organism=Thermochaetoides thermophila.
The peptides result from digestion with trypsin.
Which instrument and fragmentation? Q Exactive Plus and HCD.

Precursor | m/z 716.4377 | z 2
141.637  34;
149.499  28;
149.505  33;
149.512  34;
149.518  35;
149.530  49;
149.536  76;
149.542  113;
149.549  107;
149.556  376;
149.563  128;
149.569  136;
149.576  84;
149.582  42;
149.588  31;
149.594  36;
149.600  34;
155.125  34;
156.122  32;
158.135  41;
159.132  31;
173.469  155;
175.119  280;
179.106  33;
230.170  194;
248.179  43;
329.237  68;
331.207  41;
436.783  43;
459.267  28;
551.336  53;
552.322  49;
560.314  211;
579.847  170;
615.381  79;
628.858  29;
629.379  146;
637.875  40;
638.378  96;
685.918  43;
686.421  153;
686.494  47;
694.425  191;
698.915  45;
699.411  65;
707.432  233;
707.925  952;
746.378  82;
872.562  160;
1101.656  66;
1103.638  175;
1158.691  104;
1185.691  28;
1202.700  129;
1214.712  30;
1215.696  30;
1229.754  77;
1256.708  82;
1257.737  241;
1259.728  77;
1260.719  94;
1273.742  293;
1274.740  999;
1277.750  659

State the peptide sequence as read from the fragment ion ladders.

The precursor ion at m/z 716.4377 carries charge 2+, so its neutral mass is 1430.861 Da.

Take water plus a proton (19.018) as the start and read the y series from the C-terminus:
y1 175.119: +156.101 = R
y ion 331.207: +156.088 = a gap that fits R, or G + V (order open)
y ion 459.267: +128.060 = Q
y ion 560.314: +101.047 = T
y ion 746.378: +186.064 = a gap that fits W, or A + D, or E + G (order open)
y ion 1103.638: +357.260 = K(+229.16)
Mass difference, last y ion to MH+: 328.23 = V with the terminal +229.16

b ladder, starting at 1.007 for a proton, read from the N-terminus:
b1 329.237: +328.230 = V with the terminal +229.16
b2 686.494: +357.257 = K(+229.16)
b ion 872.562: +186.068 = a gap that fits W, or A + D, or E + G (order open)
b ion 1101.656: +229.094 = a gap that fits Q + T (order open)
b ion 1158.691: +57.035 = G
Delta mass, final b ion to full peptide (MH+ minus water): 255.17 = a gap that fits R + V (order open)

The complement of y 175.119 lies 99.07 from b 1158.691: V

From these steps alone: [TMT6plex]-VK[TMT6plex][gap 186.068]TQGVR.

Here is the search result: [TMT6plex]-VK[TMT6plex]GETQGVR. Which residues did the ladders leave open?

186.068 = GE (calculated 186.064)
Whole peptide: calculated 1430.861 Da, measured 1430.861.

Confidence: almost certain, 99%
Ion assignments: y1 at 175.119, y3 at 331.207, y4 at 459.267, y5 at 560.314, y7 at 746.378, y8 at 1103.638, y8++ at 552.322, b1 at 329.237, b2 at 686.494, b4 at 872.562, b4++ at 436.783, b6 at 1101.656, b6++ at 551.336, b7 at 1158.691, b7++ at 579.847, b8 at 1257.737, b8++ at 629.379, a8 at 1229.754, prec-H2O++ at 707.432, prec-NH3++ at 707.925, cleaved tag at 230.170